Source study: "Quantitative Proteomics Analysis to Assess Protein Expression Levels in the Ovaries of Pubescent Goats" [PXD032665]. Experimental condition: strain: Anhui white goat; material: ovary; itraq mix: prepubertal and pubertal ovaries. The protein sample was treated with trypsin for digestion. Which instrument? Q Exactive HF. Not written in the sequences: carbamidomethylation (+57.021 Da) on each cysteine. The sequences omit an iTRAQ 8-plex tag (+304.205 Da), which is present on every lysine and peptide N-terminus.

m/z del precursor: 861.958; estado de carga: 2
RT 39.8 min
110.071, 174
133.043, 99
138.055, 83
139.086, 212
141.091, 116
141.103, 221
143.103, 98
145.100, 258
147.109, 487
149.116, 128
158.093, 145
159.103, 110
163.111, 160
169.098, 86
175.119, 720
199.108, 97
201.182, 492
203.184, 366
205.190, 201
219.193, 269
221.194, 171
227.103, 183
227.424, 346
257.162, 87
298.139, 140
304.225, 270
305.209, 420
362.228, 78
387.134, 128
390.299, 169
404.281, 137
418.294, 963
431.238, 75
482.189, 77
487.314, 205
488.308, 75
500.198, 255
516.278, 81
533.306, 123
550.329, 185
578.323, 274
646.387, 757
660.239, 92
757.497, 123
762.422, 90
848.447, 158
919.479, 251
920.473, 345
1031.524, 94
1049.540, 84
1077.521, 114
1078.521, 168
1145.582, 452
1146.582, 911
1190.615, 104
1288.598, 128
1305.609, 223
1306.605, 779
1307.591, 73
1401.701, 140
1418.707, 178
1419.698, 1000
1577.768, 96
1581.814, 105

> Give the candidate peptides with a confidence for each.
{"LCPEASDIATSVR": "strong"}

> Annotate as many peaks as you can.
- y1, 175.119
- y5, 533.306
- y6, 646.387
- y8, 848.447
- y9, 919.479
- y11, 1145.582
- y12, 1305.609
- b1, 418.294
- b2, 578.323
- b7, 1077.521
- b8, 1190.615
- y1-NH3, 158.093
- y2-NH3, 257.162
- y5-NH3, 516.278
- y12-NH3, 1288.598
- a1, 390.299
- a2, 550.329
- int. PEA, 298.139
- int. CPE, 387.134
- int. PEASD, 500.198
- immonium C(cam), 133.043
- tag ion, 305.209

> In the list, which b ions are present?
b1, b2, b7 and b8.

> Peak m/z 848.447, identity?
The peak at m/z 848.447 is assigned to y8, which represents the last 8 residues (SDIATSVR), charge 1+.